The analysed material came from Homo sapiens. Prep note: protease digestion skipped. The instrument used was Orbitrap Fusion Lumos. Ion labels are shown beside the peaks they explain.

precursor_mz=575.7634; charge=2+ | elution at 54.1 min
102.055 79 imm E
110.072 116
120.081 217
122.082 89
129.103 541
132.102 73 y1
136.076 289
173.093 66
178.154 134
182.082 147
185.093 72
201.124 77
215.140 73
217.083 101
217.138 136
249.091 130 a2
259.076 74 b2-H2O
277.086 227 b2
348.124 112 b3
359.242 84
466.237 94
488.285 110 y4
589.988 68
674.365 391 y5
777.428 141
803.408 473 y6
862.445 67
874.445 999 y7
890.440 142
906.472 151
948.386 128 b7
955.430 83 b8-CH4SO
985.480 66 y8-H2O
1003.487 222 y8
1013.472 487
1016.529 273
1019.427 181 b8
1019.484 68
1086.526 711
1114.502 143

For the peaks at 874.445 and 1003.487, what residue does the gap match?
For a gap of 129.042, the match is glutamate (E), with residue mass 129.043.

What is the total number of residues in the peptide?
Length: 9 residues.

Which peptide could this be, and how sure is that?
M(+15.99)EAEWREAL
Estimated confidence: almost certain
Runners-up: -

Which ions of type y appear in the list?
y1, y4, y5, y6, y7 and y8.